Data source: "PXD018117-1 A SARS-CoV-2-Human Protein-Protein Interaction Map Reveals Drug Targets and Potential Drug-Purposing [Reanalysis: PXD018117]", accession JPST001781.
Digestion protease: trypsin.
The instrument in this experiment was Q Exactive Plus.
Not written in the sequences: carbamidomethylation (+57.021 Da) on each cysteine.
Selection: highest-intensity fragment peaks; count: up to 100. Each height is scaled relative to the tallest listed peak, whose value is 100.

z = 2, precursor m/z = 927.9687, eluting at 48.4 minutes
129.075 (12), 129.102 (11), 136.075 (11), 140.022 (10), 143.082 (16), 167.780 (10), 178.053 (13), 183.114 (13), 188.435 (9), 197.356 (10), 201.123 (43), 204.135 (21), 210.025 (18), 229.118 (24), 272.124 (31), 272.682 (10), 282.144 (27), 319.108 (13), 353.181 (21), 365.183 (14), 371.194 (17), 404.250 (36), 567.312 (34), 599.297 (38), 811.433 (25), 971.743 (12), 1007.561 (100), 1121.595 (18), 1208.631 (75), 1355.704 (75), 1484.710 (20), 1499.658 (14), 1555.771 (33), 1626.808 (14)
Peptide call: EVAAEFSNPVMLYSIGK
ID confidence: very high, 99%
Modified residues: none; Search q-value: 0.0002; Precursor neutral mass: 1853.923 Da; Order not fixed by the main ion series: E1-V2, P9-V10, M11-L12, S14-I15, G16-K17
Peaks accounted for:
| m/z | ion |
|---|---|
| 129.10 | y1-H2O |
| 136.08 | imm. Y |
| 143.08 | internal AA |
| 201.12 | a2 |
| 204.14 | y2 |
| 229.12 | b2 |
| 272.12 | internal AAE |
| 282.14 | b3-H2O |
| 353.18 | b4-H2O |
| 371.19 | b4 |
| 404.25 | y4 |
| 567.31 | y5 |
| 811.43 | y7 |
| 1007.56 | y9 |
| 1121.60 | y10 |
| 1208.63 | y11 |
| 1355.70 | y12 |
| 1555.77 | y14 |
| 1626.81 | y15 |